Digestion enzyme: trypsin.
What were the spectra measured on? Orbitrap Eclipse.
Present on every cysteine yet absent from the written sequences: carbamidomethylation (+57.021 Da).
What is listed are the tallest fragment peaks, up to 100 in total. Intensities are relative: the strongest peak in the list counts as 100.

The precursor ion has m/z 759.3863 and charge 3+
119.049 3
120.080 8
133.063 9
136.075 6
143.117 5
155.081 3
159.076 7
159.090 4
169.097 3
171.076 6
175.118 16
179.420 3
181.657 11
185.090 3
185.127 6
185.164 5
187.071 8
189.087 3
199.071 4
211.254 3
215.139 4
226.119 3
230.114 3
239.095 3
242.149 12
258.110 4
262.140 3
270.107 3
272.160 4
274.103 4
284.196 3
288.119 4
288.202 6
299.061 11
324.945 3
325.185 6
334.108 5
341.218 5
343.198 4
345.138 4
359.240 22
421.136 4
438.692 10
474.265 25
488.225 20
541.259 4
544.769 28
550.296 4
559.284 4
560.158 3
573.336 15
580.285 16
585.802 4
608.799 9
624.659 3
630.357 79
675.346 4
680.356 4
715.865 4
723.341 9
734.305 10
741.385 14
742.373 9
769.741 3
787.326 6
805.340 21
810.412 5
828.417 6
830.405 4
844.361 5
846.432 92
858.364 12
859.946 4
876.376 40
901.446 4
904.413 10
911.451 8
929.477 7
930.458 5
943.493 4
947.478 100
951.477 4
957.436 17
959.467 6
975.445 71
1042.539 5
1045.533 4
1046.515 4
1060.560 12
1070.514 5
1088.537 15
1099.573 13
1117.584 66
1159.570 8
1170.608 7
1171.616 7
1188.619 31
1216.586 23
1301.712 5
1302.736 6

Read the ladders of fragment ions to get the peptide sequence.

The precursor m/z of 759.3863 at charge 3+ translates to a neutral mass of 2275.137 Da.

y series, read from the C-terminus, beginning at water plus a proton (19.018):
y1 175.118: +156.100 = R
y2 288.202: +113.084 = L/I
y3 359.240: +71.038 = A
y4 474.265: +115.025 = D
y5 573.336: +99.071 = V
y6 630.357: +57.021 = G
y8 846.432: +216.075 = tentatively D + T, or E + S, order unknown
y9 947.478: +101.046 = T
y10 1060.560: +113.082 = L/I
y11 1117.584: +57.024 = G
y12 1188.619: +71.035 = A
y13 1301.712: +113.093 = L/I
The last y ion falls 974.43 short of MH+, which corresponds to a gap, not read here

b ions: N-terminus first, starting mass one proton (1.007):
b2 159.076: +158.069 = tentatively A + S, or G + T, order unknown
b ion 345.138: +186.062 = tentatively W, or A + D, or E + G, order unknown
b ion 734.305: +389.167 = a gap, not read here
b ion 805.340: +71.035 = A
b ion 876.376: +71.036 = A
b ion 975.445: +99.069 = V
b ion 1088.537: +113.092 = L/I
b ion 1159.570: +71.033 = A
b ion 1216.586: +57.016 = G

Sequence with mass gaps: {158.069}{186.062}{389.167}AAVLAGLT{216.075}GVDALR. L = Leu or Ile.

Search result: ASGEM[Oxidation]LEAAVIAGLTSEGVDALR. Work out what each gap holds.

158.069: AS, 158.069 by calculation
186.062: GE, 186.064 by calculation
389.167: M[Oxidation]LE, 389.162 by calculation
216.075: SE, 216.075 by calculation
Whole peptide: calculated 2275.137 Da, measured 2275.137.

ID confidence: near certain, 98%
Fragment ions: 175.118 y1 +R; 288.202 y2 +L; 359.240 y3 +A; 474.265 y4 +D; 573.336 y5 +V; 630.357 y6 +G; 846.432 y8 +SE; 947.478 y9 +T; 1060.560 y10 +L; 1117.584 y11 +G; 1188.619 y12 +A; 1301.712 y13 +I; 159.076 b2 +AS; 345.138 b4 +GE; 734.305 b7 +M[Oxidation]LE; 805.340 b8 +A; 876.376 b9 +A; 975.445 b10 +V; 1088.537 b11 +I; 1159.570 b12 +A; 1216.586 b13 +G; 741.385 y7-H2O; 742.373 y7-NH3; 828.417 y8-H2O; 929.477 y9-H2O; 930.458 y9-NH3; 1099.573 y11-H2O; 550.296 y11-H2O²⁺; 1170.608 y12-H2O; 585.802 y12-H2O²⁺; 541.259 b6-CH4SO; 787.326 b8-H2O; 858.364 b9-H2O; 911.451 b10-CH4SO; 957.436 b10-H2O; 1070.514 b11-H2O; 171.076 int TS-H2O; 185.127 int IA; 187.071 int GE; 189.087 int TS; 215.139 int LT; 242.149 int AAV; 272.160 int GLT; 274.103 int SGE; 284.196 int AVI; 334.108 int GEM[Oxidation]; 341.218 int VIAG; 343.198 int AGLT; 421.136 int SGEM[Oxidation]; 1171.616 y12-H2O 13C